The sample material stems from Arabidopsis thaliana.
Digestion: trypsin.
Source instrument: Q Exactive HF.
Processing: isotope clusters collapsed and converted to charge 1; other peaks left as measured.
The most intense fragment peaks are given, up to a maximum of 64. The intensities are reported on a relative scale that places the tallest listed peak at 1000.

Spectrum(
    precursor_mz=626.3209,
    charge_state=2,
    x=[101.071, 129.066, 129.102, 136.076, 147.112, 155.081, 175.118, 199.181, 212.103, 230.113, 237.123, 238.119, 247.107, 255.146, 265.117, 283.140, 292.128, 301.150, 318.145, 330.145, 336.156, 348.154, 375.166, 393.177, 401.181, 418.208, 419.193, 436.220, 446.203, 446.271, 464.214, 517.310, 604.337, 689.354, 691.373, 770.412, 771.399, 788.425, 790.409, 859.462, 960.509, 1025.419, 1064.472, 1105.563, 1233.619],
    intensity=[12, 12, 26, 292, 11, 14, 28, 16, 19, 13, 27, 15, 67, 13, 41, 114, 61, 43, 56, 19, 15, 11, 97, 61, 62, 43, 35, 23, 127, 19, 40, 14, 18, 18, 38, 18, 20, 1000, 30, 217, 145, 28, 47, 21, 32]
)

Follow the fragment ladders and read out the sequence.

Given a precursor m/z of 626.3209 and a charge of 2+, the neutral mass equals 1250.627 Da.

y series, reading in from the C-terminus, initial value water plus a proton (19.018):
y1 175.118: +156.100 = R
y? 446.271: +271.153 = a gap, not read here
y? 517.310: +71.039 = A
y? 604.337: +87.027 = S
y? 691.373: +87.036 = S
y? 788.425: +97.052 = P
y? 859.462: +71.037 = A
y? 960.509: +101.047 = T
From: last y ion; to: whole peptide (MH+); difference: 291.13 = a gap, perhaps Q + Y

The b series is read from the N-terminus and starts from a proton (1.007):
b? 129.066: +128.059 = a gap, perhaps Q, or A + G
b? 292.128: +163.062 = Y
b? 393.177: +101.049 = T
b? 464.214: +71.037 = A

These steps get as far as (128.059 Da)YTAPSSA(271.153 Da)R, leaving the gaps open.

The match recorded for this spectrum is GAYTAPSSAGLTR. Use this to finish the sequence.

- GA: calculated 128.059, observed 128.059
- GLT: calculated 271.153, observed 271.153
Calculated mass 1250.626 Da; observed 1250.627 Da.

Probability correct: 99%
Assigned peaks:
m/z 788.425: y(8)
m/z 136.076: imm(Y)
m/z 859.462: y(9)
m/z 960.509: y(10)
m/z 446.203: b(5)-H2O
m/z 375.166: b(4)-H2O
m/z 247.107: int YT-H2O
m/z 292.128: b(3)
m/z 393.177: b(4)
m/z 318.145: int AYT-H2O
m/z 265.117: int YT
m/z 464.214: b(5)
m/z 691.373: y(7)
m/z 175.118: y(1)
m/z 237.123: int YT-CO
m/z 436.220: a(5)
m/z 1105.563: y(11)-H2O
m/z 771.399: y(8)-NH3
m/z 446.271: y(4)
m/z 604.337: y(6)
m/z 770.412: y(8)-H2O
m/z 336.156: int AYT
m/z 517.310: y(5)
m/z 129.066: b(2)
m/z 101.071: a(2)